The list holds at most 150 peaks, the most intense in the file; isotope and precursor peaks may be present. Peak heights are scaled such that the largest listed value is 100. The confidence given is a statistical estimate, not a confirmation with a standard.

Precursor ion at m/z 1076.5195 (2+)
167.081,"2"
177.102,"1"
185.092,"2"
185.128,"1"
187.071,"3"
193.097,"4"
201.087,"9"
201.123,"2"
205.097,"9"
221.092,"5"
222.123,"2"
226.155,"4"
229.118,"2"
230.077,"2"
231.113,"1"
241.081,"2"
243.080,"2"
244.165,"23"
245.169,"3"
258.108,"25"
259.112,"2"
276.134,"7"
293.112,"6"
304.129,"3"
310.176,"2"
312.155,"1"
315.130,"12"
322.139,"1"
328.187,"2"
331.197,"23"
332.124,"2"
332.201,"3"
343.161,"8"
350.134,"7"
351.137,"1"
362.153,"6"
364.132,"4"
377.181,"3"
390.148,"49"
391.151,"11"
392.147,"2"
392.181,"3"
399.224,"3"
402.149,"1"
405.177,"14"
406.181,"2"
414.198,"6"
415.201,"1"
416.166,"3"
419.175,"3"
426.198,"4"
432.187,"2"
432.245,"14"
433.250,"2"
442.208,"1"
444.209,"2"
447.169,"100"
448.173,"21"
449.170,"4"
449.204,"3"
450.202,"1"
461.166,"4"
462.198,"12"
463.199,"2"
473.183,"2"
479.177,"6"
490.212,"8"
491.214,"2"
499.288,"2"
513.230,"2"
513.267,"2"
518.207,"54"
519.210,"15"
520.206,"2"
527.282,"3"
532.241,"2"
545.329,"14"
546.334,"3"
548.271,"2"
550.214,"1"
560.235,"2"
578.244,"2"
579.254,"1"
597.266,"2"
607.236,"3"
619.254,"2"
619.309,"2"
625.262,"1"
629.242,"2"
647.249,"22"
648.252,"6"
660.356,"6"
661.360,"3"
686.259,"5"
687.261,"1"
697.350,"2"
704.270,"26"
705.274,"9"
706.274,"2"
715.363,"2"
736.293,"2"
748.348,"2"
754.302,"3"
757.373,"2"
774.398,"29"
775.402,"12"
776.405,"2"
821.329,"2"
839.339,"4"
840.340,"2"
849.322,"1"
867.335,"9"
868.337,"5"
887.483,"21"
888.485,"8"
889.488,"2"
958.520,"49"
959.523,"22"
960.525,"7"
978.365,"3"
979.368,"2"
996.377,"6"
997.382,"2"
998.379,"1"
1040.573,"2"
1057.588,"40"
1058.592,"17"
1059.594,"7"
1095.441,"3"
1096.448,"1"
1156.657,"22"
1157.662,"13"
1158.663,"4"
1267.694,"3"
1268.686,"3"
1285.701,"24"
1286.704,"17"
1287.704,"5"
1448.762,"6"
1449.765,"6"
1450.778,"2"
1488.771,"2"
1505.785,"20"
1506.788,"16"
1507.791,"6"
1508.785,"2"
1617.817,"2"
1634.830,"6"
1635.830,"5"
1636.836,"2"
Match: (pyro)-QMFGAEGYEVVAINDLTSPK (almost certain)
Formula: C96H146N22O32S
Theoretical neutral mass: 2151.0194 Da
Precursor error: +2.3 ppm
Backbone bonds with an ion: 17 of 19
Measured neutral mass: 2151.024 Da
Marked peaks: 167.081 int. SP-H2O, 177.102 int. FG-CO, 185.092 int. SP, 185.128 int. AI, 187.071 int. EG, 193.097 int. GY-CO, 201.087 int. AE, 201.123 int. EV-CO, 205.097 int. FG, 221.092 int. GY, 226.155 y2-H2O, 229.118 int. EV, 230.077 int. ND, 243.080 b2, 244.165 y2, 245.169 y2+i, 258.108 int. GAE, 259.112 int. GAE+i, 276.134 int. FGA, 293.112 int. YE, 310.176 int. EVV-H2O, 315.130 int. GAEG, 328.187 int. EVV, 331.197 y3, 332.124 int. EGY-H2O, 332.201 y3+i, 343.161 int. IND, 350.134 int. EGY, 351.137 int. EGY+i, 362.153 a3, 390.148 b3, 391.151 b3+i, 392.181 int. YEV, 399.224 int. EVVA, 405.177 int. FGAE, 406.181 int. FGAE+i, 414.198 int. AIND, 415.201 int. AIND+i, 419.175 a4, 432.245 y4, 433.250 y4+i, 444.209 int. NDLT, 447.169 b4, 448.173 b4+i, 449.204 int. GYEV, 479.177 int. EGYE, 490.212 a5, 491.214 a5+i, 518.207 b5, 519.210 b5+i, 545.329 y5, 546.334 y5+i, 619.254 a6, 629.242 b6-H2O, 647.249 b6, 648.252 b6+i, 660.356 y6, 661.360 y6+i, 686.259 b7-H2O, 687.261 b7-H2O+i, 704.270 b7, 705.274 b7+i, 706.274 b7+2i, 757.373 y7-NH3, 774.398 y7, 775.402 y7+i, 776.405 y7+2i, 839.339 a8, 840.340 a8+i, 849.322 b8-H2O, 867.335 b8, 868.337 b8+i, 887.483 y8, 888.485 y8+i, 889.488 y8+2i, 958.520 y9, 959.523 y9+i, 960.525 y9+2i, 978.365 b9-H2O, 979.368 b9-H2O+i, 996.377 b9, 997.382 b9+i, 998.379 b9+2i, 1057.588 y10, 1058.592 y10+i, 1059.594 y10+2i, 1095.441 b10, 1096.448 b10+i, 1156.657 y11, 1157.662 y11+i, 1158.663 y11+2i, 1267.694 y12-H2O, 1268.686 y12-H2O+i, 1285.701 y12, 1286.704 y12+i, 1287.704 y12+2i, 1448.762 y13, 1449.765 y13+i, 1450.778 y13+2i, 1488.771 y14-NH3, 1505.785 y14, 1506.788 y14+i, 1507.791 y14+2i, 1508.785 y14+3i, 1634.830 y15, 1635.830 y15+i, 1636.836 y15+2i

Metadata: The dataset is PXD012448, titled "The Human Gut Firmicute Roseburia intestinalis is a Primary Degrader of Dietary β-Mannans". This one is from Roseburia intestinalis L1-82. Experimental condition: strain: L1-82; genome: PRJNA30005; medium: YCFA with 0.5% acetylated galactoglucomannan; time: mid-exponential phase. Protein digestion was performed with trypsin. Setup: Q Exactive, HCD.